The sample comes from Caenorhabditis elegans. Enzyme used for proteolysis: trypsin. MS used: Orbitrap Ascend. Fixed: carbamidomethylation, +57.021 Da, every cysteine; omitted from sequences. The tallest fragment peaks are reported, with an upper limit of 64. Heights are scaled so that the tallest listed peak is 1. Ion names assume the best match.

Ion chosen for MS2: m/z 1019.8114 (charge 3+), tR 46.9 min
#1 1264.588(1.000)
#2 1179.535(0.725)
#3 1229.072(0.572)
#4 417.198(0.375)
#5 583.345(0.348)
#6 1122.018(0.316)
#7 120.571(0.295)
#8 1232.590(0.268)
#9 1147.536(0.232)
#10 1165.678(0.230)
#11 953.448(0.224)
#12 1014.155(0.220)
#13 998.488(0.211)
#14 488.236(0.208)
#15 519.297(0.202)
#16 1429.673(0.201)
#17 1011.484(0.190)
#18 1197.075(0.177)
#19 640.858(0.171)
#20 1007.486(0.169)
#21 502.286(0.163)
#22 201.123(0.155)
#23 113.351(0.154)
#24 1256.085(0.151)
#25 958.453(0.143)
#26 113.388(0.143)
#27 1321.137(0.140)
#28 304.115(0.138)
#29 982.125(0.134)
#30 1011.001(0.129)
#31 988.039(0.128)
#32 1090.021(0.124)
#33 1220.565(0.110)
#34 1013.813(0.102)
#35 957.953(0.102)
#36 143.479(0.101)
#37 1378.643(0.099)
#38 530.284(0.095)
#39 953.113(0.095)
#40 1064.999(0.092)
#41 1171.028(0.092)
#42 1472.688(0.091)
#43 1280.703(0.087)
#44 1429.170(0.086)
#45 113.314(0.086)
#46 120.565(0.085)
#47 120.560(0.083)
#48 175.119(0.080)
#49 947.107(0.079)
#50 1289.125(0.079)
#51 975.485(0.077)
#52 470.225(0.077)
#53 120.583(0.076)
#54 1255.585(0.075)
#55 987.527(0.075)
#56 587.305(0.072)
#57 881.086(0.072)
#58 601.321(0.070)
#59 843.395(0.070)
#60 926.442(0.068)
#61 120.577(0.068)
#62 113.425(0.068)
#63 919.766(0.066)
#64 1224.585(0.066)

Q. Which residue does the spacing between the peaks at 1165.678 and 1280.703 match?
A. A residue mass of 115.027, that of aspartate (D), matches the observed gap of 115.025.

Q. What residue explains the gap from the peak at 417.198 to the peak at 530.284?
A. The difference is 113.086, which corresponds to leucine or isoleucine (L/I), residue mass 113.084.

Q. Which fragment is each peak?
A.
y1 175.119
b2 201.123
internal-STD 304.115
b4 417.198
a5 502.286
y10^2 519.297
b5 530.284
y11^2 583.345
b6 601.321
y12^2 640.858
y26^3 953.113
y26^3 M+1 953.448
y17^2 957.953
y17^2 M+1 958.453
y18-64^2 975.485
y27^3 982.125
y18-18^2 998.488
y18^2 1007.486
p-18^3 1013.813
p-17^3 1014.155
y19^2 1064.999
y20-64^2 1090.021
y20^2 1122.018
y21-64^2 1147.536
y11 1165.678
y21^2 1179.535
y22-64^2 1197.075
y22-17^2 1220.565
y22^2 1229.072
y23-64^2 1232.590
y23-18^2 1255.585
y23-17^2 1256.085
y23^2 1264.588
y12 1280.703
y24-64^2 1289.125
y24^2 1321.137
y25^2 1378.643
y26^2 1429.170
y26^2 M+1 1429.673
y27^2 1472.688

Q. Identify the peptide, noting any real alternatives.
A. ISTDIAVDNDVNM(+15.99)EEDDKPGPSRPATVR (confidence 0.90)